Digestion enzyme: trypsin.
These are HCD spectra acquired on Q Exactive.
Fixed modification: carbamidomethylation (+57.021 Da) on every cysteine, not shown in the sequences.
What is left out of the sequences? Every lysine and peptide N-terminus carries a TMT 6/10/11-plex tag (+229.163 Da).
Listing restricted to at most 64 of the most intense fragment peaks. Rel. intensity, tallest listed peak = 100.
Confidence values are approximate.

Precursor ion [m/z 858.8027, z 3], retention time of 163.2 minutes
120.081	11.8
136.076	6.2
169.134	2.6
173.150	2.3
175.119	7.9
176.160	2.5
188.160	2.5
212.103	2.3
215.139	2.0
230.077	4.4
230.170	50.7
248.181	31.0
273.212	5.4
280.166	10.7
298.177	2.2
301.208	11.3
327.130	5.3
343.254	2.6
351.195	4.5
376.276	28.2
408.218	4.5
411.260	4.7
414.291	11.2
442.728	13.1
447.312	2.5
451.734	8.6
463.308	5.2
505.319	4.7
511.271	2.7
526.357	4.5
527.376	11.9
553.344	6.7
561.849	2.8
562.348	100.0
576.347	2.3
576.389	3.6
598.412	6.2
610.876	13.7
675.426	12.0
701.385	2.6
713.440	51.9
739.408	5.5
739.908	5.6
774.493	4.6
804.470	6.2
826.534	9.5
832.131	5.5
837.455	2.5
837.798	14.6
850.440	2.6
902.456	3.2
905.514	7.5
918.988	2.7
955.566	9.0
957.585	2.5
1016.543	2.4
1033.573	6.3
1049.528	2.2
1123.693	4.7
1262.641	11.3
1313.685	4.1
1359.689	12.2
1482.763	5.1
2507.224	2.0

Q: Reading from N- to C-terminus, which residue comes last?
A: That is lysine (K).

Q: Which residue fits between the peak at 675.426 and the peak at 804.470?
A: Observed difference: 129.044. Matching residue: glutamate (E). Residue mass: 129.043.

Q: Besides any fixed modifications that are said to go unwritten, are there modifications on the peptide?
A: Yes, record oxidation on M8.

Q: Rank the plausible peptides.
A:
1. ALLADLEM[+15.9949]LPGGDQTEIGEK (highly likely, 85%)

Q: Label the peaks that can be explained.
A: y1 (376.276); y2 (505.319); y4 (675.426); y5 (804.470); y6 (905.514); y7 (1033.573); y10 (1262.641); y11 (1359.689); b1 (301.208); b2 (414.291); b3 (527.376); b4 (598.412); b5 (713.440); b7 (955.566); y7-NH3 (1016.543); a1 (273.212); int. PGG (212.103); int. GGD (230.077); int. PGGD (327.130); tag ion (230.170)